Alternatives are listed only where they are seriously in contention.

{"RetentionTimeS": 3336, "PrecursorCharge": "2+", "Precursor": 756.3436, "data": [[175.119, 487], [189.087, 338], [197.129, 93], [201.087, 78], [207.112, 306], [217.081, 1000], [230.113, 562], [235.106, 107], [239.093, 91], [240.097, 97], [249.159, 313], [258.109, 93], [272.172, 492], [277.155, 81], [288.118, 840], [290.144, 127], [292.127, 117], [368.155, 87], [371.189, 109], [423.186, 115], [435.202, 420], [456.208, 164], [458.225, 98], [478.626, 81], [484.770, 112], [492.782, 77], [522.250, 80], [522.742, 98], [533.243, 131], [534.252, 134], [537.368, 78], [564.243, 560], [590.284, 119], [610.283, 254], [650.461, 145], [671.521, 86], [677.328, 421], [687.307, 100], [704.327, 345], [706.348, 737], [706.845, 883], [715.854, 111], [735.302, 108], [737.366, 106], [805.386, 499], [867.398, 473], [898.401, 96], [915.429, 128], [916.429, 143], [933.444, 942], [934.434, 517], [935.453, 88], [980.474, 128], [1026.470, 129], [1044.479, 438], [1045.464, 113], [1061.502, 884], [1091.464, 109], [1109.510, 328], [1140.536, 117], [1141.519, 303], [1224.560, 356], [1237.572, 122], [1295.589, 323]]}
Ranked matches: {"SEAYQQQIEMER": "99%"}
Chemical formula: C62H98N18O24S
Precursor mass error: +0.3 ppm
Explained intensity: 49%
Bond coverage: 9 of 11
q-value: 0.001
Precursor neutral mass: 1510.673 Da
Fragment assignments: 175.119 [y(1)]; 189.087 [a(2)]; 201.087 [internal EA]; 207.112 [internal AY-CO]; 217.081 [b(2)]; 235.106 [internal AY]; 288.118 [b(3)]; 292.127 [internal YQ]; 371.189 [internal QIE]; 435.202 [y(3)]; 458.225 [y(7)-H2O++]; 522.250 [y(8)-H2O++]; 522.742 [y(8)-NH3++]; 564.243 [y(4)]; 677.328 [y(5)]; 805.386 [y(6)]; 915.429 [y(7)-H2O]; 916.429 [y(7)-H2O M+1]; 933.444 [y(7)]; 1044.479 [y(8)-NH3]; 1061.502 [y(8)]; 1224.560 [y(9)]

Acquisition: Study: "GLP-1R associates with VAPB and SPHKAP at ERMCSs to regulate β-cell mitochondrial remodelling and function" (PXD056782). Taxonomy: Rattus norvegicus. Experimental condition: material: beta cell line (insulinoma cells); extract: anti-FLAG co-immunoprecipitate, on-bead tryptic digest. The proteins were cleaved with trypsin. Peptides were fragmented with HCD and the spectra were recorded on Q Exactive.